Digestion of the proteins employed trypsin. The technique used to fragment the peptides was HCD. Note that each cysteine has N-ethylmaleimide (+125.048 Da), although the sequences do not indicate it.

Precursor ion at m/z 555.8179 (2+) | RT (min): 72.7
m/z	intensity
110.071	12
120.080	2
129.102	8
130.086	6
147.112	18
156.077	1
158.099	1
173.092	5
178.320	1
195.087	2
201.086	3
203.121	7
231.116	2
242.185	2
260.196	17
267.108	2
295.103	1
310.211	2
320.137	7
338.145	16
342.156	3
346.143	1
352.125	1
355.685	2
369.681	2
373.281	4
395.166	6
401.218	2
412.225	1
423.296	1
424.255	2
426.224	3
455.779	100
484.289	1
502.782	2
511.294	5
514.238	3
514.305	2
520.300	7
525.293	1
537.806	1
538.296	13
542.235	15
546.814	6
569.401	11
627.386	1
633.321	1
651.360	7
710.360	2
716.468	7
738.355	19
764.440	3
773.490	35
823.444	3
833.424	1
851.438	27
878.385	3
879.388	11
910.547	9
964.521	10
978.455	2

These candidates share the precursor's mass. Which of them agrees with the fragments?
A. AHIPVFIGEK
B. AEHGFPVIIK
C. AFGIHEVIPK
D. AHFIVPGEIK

Best fit: B

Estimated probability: 99%
Matched peaks:
immonium H 110.07
immonium F 120.08
y1-H2O+ 129.10
y1-NH3+ 130.09
y1+ 147.11
a2+ 173.09
int. HG 195.09
b2+ 201.09
y2-H2O+ 242.19
y2+ 260.20
int. EH 267.11
int. PVI 310.21
b3-H2O+ 320.14
b3+ 338.15
int. HGF 342.16
b7++ 369.68
y3+ 373.28
b4+ 395.17
int. GFPV 401.22
int. PVII 423.30
b8++ 426.22
y8++ 455.78
y9-H2O++ 511.29
a5+ 514.24
y9++ 520.30
b5+ 542.24
parent-H2O++ 546.81
y5+ 569.40
a7+ 710.36
y6+ 716.47
b7+ 738.36
y7+ 773.49
a8+ 823.44
b8-H2O+ 833.42
b8+ 851.44
y8+ 910.55
b9+ 964.52